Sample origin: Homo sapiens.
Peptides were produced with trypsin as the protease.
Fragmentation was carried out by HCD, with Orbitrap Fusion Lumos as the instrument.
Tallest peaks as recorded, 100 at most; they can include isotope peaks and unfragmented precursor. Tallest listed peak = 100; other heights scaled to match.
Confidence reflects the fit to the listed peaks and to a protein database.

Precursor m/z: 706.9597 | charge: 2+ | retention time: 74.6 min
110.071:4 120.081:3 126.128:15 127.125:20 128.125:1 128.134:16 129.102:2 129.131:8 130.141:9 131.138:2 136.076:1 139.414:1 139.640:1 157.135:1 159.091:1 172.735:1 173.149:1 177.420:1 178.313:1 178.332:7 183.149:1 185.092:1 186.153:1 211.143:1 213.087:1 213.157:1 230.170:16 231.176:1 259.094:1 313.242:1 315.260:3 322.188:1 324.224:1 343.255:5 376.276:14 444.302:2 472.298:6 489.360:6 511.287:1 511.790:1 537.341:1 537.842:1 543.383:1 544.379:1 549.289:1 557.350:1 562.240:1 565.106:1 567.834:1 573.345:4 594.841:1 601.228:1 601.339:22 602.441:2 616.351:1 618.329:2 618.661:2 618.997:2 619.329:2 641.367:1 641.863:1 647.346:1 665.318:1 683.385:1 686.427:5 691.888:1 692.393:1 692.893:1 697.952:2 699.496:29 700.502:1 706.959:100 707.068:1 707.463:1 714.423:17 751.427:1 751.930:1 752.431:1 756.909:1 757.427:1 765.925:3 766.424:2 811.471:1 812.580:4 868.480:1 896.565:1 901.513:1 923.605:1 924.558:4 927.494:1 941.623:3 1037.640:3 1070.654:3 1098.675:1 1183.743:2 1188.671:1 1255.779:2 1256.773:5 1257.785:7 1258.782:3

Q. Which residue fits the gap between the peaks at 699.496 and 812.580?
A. The residue matching the gap of 113.084 is leucine or isoleucine (L/I), residue mass 113.084.

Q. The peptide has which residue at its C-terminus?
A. Lysine, i.e. K.

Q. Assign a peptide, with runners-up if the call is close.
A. [TMT6plex]-LEEIPLIK[TMT6plex]
Match probability: 99%

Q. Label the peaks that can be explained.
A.
| m/z | ion |
|---|---|
| 126.13 | reporter |
| 127.13 | reporter |
| 128.13 | reporter |
| 128.13 | reporter |
| 129.13 | reporter |
| 130.14 | reporter |
| 131.14 | reporter |
| 183.15 | int. IP-28 |
| 211.14 | int. IP |
| 230.17 | intact tag |
| 231.18 | intact tag+i |
| 259.09 | int. EE |
| 315.26 | a_1 |
| 343.26 | b_1 |
| 376.28 | y_1 |
| 444.30 | a_2 |
| 472.30 | b_2 |
| 489.36 | y_2 |
| 573.35 | a_3 |
| 601.34 | b_3 |
| 602.44 | y_3 |
| 686.43 | a_4 |
| 697.95 | prec-18(2+) |
| 699.50 | y_4 |
| 700.50 | y_4+i |
| 706.96 | prec(2+) |
| 707.46 | prec(2+)+i |
| 714.42 | b_4 |
| 811.47 | b_5 |
| 812.58 | y_5 |
| 896.57 | a_6 |
| 923.61 | y_6-18 |
| 924.56 | b_6 |
| 941.62 | y_6 |
| 1037.64 | b_7 |
| 1070.65 | y_7 |

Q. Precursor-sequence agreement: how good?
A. A theoretical m/z of 706.9601 puts the error at -0.5 ppm.